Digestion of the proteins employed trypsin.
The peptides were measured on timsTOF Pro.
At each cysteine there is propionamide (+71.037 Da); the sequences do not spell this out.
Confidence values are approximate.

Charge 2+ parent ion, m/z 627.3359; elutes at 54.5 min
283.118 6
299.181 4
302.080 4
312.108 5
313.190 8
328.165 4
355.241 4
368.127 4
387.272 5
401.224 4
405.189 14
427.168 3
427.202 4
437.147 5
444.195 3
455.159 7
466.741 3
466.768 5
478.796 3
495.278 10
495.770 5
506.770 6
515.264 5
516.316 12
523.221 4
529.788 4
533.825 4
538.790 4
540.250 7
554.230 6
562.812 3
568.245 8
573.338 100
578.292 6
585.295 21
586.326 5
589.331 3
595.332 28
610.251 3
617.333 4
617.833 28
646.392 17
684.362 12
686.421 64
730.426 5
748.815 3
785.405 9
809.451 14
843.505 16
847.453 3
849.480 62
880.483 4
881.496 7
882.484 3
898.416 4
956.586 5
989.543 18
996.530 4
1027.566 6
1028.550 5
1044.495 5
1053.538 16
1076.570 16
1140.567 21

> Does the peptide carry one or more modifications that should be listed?
Yes - oxidation on M4.

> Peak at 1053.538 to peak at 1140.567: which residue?
The step is 87.029; serine (S) has residue mass 87.032 and matches it.

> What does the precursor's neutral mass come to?
Taking the proton mass 1.00728 off the m/z and then multiplying by 2 gives 1252.657 Da.

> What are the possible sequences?
ISGM[+15.9949]YLGEIVR, probability 0.99

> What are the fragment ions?
mz,ion
573.34,y5
686.42,y6
849.48,y7
595.33,prec-CH4SO++
1140.57,y10
989.54,y9-CH4SO
1076.57,y10-CH4SO
1053.54,y9
516.32,y4
568.25,b5
455.16,int. SGM[+15.9949]Y
540.25,a5
387.27,y3
368.13,int. GM[+15.9949]Y
996.53,y8
617.33,b6-CH4SO